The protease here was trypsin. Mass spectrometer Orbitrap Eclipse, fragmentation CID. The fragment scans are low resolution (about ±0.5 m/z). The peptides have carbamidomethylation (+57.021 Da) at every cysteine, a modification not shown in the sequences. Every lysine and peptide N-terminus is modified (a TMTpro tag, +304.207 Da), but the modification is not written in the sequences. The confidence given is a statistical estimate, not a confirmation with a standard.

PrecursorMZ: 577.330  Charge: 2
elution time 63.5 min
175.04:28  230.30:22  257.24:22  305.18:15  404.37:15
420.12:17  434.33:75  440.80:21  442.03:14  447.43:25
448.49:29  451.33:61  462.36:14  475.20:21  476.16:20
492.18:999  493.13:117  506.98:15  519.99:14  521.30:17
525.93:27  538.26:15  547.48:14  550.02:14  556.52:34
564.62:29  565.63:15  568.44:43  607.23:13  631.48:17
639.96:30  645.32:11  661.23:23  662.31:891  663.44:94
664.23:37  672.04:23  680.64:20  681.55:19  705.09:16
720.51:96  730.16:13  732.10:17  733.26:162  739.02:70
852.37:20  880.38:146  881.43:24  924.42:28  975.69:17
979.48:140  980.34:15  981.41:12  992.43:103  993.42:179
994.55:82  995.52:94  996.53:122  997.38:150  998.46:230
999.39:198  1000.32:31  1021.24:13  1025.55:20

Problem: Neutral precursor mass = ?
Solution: Computed: 1152.645 Da. Method: (m/z − 1.00728) × 2.

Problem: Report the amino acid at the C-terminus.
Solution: Arginine, i.e. R.

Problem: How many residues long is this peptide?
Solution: A total of 7 residues.

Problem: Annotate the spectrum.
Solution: [(175.04, "y(1)"), (492.18, "y(4)"), (720.51, "y(6)"), (434.33, "b(1)"), (662.31, "b(3)"), (733.26, "b(4)"), (880.38, "b(5)"), (979.48, "b(6)"), (257.24, "y(2)-NH3"), (475.20, "y(4)-NH3"), (568.44, "prec-H2O^2+"), (493.13, "y(4) iso1"), (663.44, "b(3) iso1"), (881.43, "b(5) iso1"), (980.34, "b(6) iso1")]

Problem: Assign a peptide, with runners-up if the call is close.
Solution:
1. EIDAFVR (confidence 99%)

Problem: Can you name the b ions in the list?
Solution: b1, b3, b4, b5 and b6.

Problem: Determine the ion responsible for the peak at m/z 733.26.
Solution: That's b(4) at m/z 733.26, in other words the first 4 residues (EIDA), charge 1+.